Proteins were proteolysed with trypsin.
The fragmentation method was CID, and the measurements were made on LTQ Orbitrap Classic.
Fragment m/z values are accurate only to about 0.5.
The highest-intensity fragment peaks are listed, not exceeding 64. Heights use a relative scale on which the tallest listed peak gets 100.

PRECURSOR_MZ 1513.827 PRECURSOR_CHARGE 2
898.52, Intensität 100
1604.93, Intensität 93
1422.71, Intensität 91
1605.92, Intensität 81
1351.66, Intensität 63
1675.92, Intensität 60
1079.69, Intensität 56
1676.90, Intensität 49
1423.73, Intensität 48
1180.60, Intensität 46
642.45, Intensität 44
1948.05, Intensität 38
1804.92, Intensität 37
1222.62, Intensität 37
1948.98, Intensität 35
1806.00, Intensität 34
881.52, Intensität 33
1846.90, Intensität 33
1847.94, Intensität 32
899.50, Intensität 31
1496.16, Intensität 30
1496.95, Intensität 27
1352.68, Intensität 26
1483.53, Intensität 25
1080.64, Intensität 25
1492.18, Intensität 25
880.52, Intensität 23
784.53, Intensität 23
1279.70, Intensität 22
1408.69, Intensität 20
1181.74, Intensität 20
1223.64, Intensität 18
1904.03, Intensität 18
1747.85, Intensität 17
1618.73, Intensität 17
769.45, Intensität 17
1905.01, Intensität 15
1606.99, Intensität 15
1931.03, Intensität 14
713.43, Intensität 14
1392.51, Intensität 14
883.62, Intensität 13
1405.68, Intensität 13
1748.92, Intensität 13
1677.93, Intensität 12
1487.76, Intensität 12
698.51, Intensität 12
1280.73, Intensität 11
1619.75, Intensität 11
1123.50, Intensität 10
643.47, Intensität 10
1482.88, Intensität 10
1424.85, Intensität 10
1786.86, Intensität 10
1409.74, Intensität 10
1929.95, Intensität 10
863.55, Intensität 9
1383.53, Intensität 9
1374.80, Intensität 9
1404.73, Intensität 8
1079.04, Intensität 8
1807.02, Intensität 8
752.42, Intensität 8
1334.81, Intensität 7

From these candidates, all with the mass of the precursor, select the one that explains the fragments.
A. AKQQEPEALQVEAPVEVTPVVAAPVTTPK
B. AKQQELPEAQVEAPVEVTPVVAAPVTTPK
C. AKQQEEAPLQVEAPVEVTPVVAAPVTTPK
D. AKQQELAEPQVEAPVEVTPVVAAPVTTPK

Answer: D
The b and y ions that match come to 21 for A, 22 for B, 21 for C and 24 for D.

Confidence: 99%
Explained peaks:
m/z 642.45: y6
m/z 643.47: y6 M+1
m/z 698.51: b6
m/z 713.43: y7
m/z 752.42: b7-NH3
m/z 769.45: b7
m/z 784.53: y8
m/z 880.52: b8-H2O
m/z 881.52: b8-NH3
m/z 883.62: y9
m/z 898.52: b8
m/z 899.50: b8 M+1
m/z 1079.69: y11
m/z 1080.64: y11 M+1
m/z 1123.50: b10
m/z 1180.60: y12
m/z 1181.74: y12 M+1
m/z 1222.62: b11
m/z 1223.64: b11 M+1
m/z 1279.70: y13
m/z 1280.73: y13 M+1
m/z 1334.81: b12-NH3
m/z 1351.66: b12
m/z 1352.68: b12 M+1
m/z 1404.73: b13-H2O
m/z 1405.68: b13-NH3
m/z 1408.69: y14
m/z 1409.74: y14 M+1
m/z 1422.71: b13
m/z 1423.73: b13 M+1
m/z 1604.93: y16
m/z 1605.92: y16 M+1
m/z 1618.73: b15
m/z 1619.75: b15 M+1
m/z 1675.92: y17
m/z 1676.90: y17 M+1
m/z 1747.85: b16
m/z 1748.92: b16 M+1
m/z 1804.92: y18
m/z 1806.00: y18 M+1
m/z 1846.90: b17
m/z 1847.94: b17 M+1
m/z 1904.03: y19
m/z 1905.01: y19 M+1
m/z 1929.95: b18-H2O
m/z 1931.03: b18-NH3
m/z 1948.05: b18
m/z 1948.98: b18 M+1